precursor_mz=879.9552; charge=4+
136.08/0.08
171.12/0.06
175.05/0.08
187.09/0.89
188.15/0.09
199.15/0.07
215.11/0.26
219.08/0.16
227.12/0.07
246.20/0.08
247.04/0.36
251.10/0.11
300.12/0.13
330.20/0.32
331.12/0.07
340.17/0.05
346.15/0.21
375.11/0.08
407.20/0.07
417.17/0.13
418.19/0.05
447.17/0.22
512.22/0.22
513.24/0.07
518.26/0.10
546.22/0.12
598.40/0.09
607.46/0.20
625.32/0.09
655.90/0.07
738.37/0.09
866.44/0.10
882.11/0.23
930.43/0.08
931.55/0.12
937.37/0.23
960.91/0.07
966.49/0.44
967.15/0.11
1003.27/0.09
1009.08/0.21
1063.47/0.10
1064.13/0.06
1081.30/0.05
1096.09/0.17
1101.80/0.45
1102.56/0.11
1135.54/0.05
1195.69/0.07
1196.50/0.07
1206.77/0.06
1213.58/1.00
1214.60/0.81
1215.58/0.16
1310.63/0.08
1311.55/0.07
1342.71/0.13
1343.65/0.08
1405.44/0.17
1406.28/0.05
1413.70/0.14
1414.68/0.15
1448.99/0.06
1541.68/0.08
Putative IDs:
  TLDYQSPLTTTRYTLPELLDNSQQLIHEAR, near certain
PTMs: none
Precursor error: +0.6 ppm
Bond coverage: 15 of 29
Stretches of unproven order: T1-L2, P7-L15, P16-L19, N21-Q23
Ion assignments: 175.05 y1, 246.20 y2, 375.11 y3, 512.22 y4, 625.32 y5, 738.37 y6, 866.44 y7, 1195.69 y10, 598.40 y10(2+), 1310.63 y11, 655.90 y11(2+), 882.11 y15(2+), 1405.44 y24(2+), 937.37 y24(3+), 1448.99 y25(2+), 966.49 y25(3+), 1009.08 y26(3+), 1101.80 y28(3+), 215.11 b2, 330.20 b3, 607.46 y5-H2O, 187.09 a2, 1063.47 y27(3+) or y9-H2O, 136.08 Y immonium, 513.24 y4 13C, 1311.55 y11 13C

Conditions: Digestion of the proteins employed trypsin. Peptides were fragmented with HCD and the spectra were recorded on Orbitrap Fusion. Fragments were measured at unit resolution, so match them within 0.5 m/z.